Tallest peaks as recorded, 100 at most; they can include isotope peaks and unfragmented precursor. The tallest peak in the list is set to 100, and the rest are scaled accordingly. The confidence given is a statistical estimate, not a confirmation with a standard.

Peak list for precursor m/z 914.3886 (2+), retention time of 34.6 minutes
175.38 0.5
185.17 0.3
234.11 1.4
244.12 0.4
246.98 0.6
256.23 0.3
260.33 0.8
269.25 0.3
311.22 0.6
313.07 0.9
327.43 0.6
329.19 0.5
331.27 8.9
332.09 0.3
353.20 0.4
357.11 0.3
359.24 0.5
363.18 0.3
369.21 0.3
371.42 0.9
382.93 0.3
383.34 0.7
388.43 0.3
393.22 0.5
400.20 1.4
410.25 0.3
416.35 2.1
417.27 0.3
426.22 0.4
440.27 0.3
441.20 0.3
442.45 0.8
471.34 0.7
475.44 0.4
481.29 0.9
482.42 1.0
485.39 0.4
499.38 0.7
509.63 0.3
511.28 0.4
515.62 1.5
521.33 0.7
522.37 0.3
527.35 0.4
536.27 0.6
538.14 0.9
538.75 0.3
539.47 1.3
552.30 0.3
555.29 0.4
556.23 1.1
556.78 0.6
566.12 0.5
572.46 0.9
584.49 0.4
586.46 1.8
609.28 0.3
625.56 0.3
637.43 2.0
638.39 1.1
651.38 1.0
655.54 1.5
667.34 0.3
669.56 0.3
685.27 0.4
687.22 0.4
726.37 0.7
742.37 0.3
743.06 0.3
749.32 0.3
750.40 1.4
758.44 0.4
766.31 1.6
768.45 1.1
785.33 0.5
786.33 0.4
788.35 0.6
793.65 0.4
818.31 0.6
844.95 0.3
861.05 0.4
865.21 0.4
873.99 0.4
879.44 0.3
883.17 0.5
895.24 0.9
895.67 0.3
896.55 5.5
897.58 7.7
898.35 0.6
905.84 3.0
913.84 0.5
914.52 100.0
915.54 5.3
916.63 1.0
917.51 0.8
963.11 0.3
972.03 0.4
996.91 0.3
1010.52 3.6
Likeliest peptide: RSYEDDEDMDLQPSK, 0.99
Modified residues: none
Monoisotopic mass: 1826.7629 Da
Precursor mass error: -0.1 ppm
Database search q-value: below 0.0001
Taxon: Mus musculus
Observed mass: 1826.763 Da
Order taken from the database: R1-S2, Y3-E4, E7-D8, M9-D10, L11-Q12, S14-K15
Peak assignments: y2 = 234.11; b2 = 244.12; y3 = 331.27; b4 = 536.27; y5 = 572.46; b5 = 651.38; b6-NH3 = 749.32; b6 = 766.31; p-H2O^2 = 905.84; b8 = 1010.52

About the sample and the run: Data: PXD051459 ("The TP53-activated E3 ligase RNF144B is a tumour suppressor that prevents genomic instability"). Sample species: Mus musculus. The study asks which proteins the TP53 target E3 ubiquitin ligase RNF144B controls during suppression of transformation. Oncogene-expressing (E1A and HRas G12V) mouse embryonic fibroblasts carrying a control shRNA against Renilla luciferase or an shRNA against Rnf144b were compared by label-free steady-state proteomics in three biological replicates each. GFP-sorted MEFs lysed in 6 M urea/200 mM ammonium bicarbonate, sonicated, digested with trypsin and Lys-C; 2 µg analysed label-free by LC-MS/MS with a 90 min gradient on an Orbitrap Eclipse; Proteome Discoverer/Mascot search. Recorded for this sample: material: oncogene-expressing (E1A, HRas G12V) mouse embryonic fibroblasts; genotype: Rnf144b knockdown (shRNA); medium: DMEM with 10% FBS. Digestion: trypsin. Acquisition: HCD on Orbitrap Eclipse. Fragment m/z values are accurate only to about 0.5.